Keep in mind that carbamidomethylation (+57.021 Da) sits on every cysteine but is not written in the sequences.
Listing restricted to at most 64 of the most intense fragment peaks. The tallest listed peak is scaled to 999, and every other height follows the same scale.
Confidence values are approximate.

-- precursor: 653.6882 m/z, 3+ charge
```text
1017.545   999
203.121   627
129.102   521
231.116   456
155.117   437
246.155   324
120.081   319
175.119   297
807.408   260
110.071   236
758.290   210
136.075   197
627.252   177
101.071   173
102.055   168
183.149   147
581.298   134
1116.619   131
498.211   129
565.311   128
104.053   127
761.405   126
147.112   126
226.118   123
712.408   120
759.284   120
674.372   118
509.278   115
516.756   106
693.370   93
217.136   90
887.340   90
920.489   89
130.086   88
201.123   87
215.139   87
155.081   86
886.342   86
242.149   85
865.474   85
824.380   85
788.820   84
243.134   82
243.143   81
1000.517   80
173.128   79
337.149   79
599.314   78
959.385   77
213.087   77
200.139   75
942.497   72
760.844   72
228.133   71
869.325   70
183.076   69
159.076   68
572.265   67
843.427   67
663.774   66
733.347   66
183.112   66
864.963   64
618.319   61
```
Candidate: VMIEQNKVPLNQYQVR
ID confidence: 0.99
Chemical formula: C86H143N25O25S; Theoretical neutral mass: 1958.0408 Da; Bonds covered: 8 of 15; From protein: Leucine-rich repeat-containing protein 74A (LRRC74A, Q0VAA2); Observed mass: 1958.043 Da; Residues the ladder does not order: V1-M2, I3-K7, Y13-V15
Assignments: imm(Q) at 101.071, imm(E) at 102.055, imm(M) at 104.053, imm(Y) at 136.075, y1 at 175.119, a2 at 203.121, b2 at 231.116, y8^2 at 509.278, y4 at 565.311, y5 at 693.370, y6 at 807.408, b7 at 843.427, y14^2 at 864.963, y7 at 920.489, b8 at 942.497, y8-NH3 at 1000.517, y8 at 1017.545, y9 at 1116.619

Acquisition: Sample origin: Homo sapiens. The sample: material: ejaculated spermatozoa. Digestion: trypsin. How were the ions fragmented? By HCD.